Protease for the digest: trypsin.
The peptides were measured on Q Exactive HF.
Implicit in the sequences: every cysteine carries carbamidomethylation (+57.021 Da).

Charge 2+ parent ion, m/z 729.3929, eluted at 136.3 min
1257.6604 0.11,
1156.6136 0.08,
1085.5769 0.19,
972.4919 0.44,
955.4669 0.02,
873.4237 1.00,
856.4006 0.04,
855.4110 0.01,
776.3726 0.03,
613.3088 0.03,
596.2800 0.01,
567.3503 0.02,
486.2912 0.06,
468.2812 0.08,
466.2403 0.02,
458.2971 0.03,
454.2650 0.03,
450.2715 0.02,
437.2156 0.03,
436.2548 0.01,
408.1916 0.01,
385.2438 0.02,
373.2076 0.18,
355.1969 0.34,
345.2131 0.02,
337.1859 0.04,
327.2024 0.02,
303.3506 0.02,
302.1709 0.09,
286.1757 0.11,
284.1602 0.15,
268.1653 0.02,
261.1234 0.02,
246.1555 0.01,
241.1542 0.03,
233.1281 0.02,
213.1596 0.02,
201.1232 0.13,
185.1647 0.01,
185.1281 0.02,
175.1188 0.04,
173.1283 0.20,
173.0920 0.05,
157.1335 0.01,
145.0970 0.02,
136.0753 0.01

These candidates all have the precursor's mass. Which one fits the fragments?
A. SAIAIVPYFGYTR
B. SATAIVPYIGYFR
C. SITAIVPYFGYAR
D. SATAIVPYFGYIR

Candidate C, SITAIVPYFGYAR. Matches (b and y ions) = 1 for A, 1 for B, 15 for C and 1 for D.

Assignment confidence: 0.99
Annotated peaks: 873.4237 y7 | 972.4919 y8 | 355.1969 b4-18 | 173.1283 a2 | 1085.5769 y9 | 373.2076 b4 | 284.1602 b3-18 | 201.1232 b2 | 286.1757 internal-ITA | 1257.6604 y11 | 302.1709 b3 | 1156.6136 y10 | 468.2812 b5-18 | 486.2912 b5 | 173.0920 internal-TA | 856.4006 y7-17 | 175.1188 y1 | 437.2156 y7^2 | 458.2971 a5 | 613.3088 y5 | 776.3726 y6 | 261.1234 internal-PY | 185.1281 internal-AI | 385.2438 internal-TAIV | 955.4669 y8-17 | 466.2403 y4 | 213.1596 internal-IV | 567.3503 b6-18 | 233.1281 internal-PY-28 | 268.1653 internal-ITA-18 | 145.0970 internal-TA-28 | 345.2131 a4 | 596.2800 y5-17 | 136.0753 imm(Y) | 408.1916 internal-PYF | 157.1335 internal-AI-28 | 185.1647 internal-IV-28 | 246.1555 y2